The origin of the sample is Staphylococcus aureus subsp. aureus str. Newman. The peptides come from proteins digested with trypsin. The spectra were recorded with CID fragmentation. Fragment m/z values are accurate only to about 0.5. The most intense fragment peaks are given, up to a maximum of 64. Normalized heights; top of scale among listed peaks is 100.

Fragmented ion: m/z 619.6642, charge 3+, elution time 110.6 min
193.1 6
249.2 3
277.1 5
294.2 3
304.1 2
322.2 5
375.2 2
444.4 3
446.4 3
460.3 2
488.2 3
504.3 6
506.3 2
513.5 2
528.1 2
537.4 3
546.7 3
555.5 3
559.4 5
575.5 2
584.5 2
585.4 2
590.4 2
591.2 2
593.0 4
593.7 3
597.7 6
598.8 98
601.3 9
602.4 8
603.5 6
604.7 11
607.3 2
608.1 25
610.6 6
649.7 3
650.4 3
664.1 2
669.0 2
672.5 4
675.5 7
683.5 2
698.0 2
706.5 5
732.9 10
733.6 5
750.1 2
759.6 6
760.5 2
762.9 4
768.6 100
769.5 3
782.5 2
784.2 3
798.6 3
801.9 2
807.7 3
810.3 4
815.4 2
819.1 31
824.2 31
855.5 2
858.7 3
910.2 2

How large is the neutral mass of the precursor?
Neutral mass = 3 × (m/z − 1.00728) = 1855.971 Da.

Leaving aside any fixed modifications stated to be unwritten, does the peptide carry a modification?
Yes, the peptide bears carbamidomethylation on the N-terminus.

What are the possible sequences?
[Carbamidomethyl]-YTADYLADKGVVPFLK, 0.85

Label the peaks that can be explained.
{"193.1": "a1", "294.2": "a2", "304.1": "b2-18", "322.2": "b2", "375.2": "b3-18", "444.4": "y8^2+", "504.3": "y4", "537.4": "y10^2+", "675.5": "y12^2+", "732.9": "y13^2+", "768.6": "y14^2+", "819.1": "y15^2+", "855.5": "b7"}

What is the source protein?
Fructose-bisphosphate aldolase class 1 (fda, A6QK93), residues 86 to 101.

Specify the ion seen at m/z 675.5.
Assignment for m/z 675.5: y12^2+, i.e. the last 12 residues (YLADKGVVPFLK), charge 2+.